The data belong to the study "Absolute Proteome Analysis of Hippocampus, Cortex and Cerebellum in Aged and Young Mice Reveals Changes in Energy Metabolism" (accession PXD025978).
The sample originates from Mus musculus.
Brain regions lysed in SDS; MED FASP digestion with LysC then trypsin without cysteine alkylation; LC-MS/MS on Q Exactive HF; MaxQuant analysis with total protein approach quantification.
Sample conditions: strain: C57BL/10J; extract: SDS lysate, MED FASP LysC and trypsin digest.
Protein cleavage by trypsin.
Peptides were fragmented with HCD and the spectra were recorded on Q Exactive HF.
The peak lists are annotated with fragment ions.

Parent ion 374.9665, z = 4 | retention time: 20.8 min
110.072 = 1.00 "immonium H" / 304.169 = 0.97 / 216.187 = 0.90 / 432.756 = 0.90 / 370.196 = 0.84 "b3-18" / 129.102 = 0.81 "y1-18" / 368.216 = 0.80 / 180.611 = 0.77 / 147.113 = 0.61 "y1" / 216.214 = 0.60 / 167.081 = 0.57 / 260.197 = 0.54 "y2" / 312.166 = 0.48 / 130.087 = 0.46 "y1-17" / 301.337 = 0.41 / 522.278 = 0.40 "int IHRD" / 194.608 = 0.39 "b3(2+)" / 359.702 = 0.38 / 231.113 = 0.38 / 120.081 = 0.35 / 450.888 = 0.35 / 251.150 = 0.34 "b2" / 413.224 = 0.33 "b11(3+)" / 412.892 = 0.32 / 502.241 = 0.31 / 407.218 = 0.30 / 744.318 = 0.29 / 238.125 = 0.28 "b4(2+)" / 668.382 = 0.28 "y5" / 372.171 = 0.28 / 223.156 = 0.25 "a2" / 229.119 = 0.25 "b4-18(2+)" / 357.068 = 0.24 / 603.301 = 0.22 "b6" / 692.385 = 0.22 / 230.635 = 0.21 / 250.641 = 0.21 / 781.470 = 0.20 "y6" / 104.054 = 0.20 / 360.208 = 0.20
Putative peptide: HLHSAGIIHRDLK [very strong, 99%]
Modified residues: none | Formula: C66H109N23O17 | Calculated monoisotopic mass: 1495.8372 Da | Bonds covered: 8 of 12 | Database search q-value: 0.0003 | Residues the ladder does not order: H1-L2, A5-G6, H9-D11